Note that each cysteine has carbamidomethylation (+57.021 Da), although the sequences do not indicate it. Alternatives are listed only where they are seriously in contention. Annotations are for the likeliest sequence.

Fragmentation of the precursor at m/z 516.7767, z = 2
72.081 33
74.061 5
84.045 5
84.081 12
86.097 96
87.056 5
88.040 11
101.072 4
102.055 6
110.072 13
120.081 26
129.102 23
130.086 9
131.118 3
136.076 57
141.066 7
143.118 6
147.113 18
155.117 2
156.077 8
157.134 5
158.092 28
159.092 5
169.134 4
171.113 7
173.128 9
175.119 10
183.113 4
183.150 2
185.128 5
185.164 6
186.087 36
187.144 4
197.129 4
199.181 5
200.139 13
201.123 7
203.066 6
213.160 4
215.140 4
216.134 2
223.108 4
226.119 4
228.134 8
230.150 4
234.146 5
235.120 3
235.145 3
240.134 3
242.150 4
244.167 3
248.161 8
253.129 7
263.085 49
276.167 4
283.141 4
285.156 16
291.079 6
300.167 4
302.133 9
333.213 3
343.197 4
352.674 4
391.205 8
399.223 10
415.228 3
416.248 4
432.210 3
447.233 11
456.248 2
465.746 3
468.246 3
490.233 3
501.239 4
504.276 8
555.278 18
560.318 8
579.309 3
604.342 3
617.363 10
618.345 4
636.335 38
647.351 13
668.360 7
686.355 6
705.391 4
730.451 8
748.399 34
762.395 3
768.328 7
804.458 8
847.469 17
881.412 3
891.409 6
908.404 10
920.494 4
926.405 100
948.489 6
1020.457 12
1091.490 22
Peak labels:
imm. V 72.081
imm. T 74.061
imm. K-NH3 84.081
imm. L/I 86.097
a1 87.056
imm. H 110.072
imm. F 120.081
y1-H2O 129.102
y1-NH3 130.086
y1 147.113
a2 158.092
b2 186.087
y2-NH3 283.141
b3 285.156
y2 300.167
y7-H2O^2+ 415.228
y3 447.233
y4 560.318
y5 647.351
y6 748.399
y7 847.469
Peptide call: NAVTSIFH[Oxidation]K (prob. 0.90)
Calculated mass: 1031.5400 Da
Backbone bonds with an ion: 7 of 8
Observed mass: 1031.539 Da

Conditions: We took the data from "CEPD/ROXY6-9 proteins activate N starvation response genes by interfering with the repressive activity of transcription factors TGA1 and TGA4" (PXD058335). Material from Arabidopsis thaliana was analysed. The enzyme used for digestion was trypsin. MS/MS acquired on Q Exactive HF. Fragments with a clear isotope pattern were recalculated as singly charged ions.